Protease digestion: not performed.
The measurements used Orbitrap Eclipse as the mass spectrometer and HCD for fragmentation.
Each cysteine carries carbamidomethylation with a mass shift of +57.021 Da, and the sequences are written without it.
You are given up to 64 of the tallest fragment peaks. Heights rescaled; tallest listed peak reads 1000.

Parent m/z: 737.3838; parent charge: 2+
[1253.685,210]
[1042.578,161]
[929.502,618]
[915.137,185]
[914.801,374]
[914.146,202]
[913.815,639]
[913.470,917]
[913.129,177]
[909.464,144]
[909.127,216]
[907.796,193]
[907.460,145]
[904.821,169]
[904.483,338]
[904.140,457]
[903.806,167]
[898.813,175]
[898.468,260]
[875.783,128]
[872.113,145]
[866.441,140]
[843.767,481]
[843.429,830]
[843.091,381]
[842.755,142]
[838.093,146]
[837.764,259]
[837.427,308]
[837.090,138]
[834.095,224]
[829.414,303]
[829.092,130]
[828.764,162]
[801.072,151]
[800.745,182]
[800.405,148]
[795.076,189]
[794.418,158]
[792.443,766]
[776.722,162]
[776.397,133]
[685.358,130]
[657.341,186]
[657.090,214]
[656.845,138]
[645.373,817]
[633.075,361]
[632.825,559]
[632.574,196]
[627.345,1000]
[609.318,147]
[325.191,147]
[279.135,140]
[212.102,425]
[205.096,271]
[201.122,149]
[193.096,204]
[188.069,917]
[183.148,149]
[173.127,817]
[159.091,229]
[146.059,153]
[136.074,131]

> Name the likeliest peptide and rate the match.
GYPNLHFPLRPY, near certain, 99%

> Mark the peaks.
| m/z | ion |
|---|---|
| 136.074 | Imm-Y |
| 193.096 | a2 |
| 279.135 | y2 |
| 609.318 | int(PNLHF) |
| 627.345 | y10(2+) |
| 645.373 | y5 |
| 792.443 | y6 |
| 929.502 | y7 |
| 1042.578 | y8 |
| 1253.685 | y10 |

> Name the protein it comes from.
Opiorphin prepropeptide (OPRPN, Q99935), residues 101 to 112.

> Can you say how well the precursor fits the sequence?
Expected m/z 737.3855; deviation -2.3 ppm.

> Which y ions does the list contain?
y2, y5, y6, y7, y8 and y10.

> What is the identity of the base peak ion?
The m/z 627.345 peak is y10(2+), meaning the last 10 residues (PNLHFPLRPY), charge 2+.